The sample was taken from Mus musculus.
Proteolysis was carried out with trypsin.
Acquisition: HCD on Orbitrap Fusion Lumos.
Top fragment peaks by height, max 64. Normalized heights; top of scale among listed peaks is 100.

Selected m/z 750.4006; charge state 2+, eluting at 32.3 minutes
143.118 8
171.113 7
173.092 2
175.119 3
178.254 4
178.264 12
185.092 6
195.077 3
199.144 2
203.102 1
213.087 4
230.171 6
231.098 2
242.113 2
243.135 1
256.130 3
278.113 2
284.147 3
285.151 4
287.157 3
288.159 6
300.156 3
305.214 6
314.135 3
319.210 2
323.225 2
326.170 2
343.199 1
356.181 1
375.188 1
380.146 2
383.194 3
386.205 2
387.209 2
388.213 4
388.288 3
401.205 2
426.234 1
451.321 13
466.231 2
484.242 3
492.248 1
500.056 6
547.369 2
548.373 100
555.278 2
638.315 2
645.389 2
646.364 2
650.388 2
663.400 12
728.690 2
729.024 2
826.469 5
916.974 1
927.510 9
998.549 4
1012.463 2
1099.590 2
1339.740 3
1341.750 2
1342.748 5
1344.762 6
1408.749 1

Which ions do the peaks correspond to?
548.37 [y2], 451.32 [y1], 663.40 [y3], 927.51 [y5], 143.12 [a2], 171.11 [b2], 305.21 [whole tag], 185.09 [int. DP-28], 826.47 [y4], 213.09 [int. DP], 998.55 [y6], 484.24 [b5-18], 383.19 [b4-18], 300.16 [b3], 555.28 [b6-18], 1099.59 [y7], 380.15 [int. TYD], 173.09 [int. TA], 231.10 [int. ET], 401.21 [b4], 645.39 [y3-18], 243.14 [int. LE], 375.19 [int. TTAT], 203.10 [int. TT]

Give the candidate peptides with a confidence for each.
{"GLETTATYDPK[TMTpro]": "almost certain, 99%"}

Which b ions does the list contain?
b2, b3 and b4.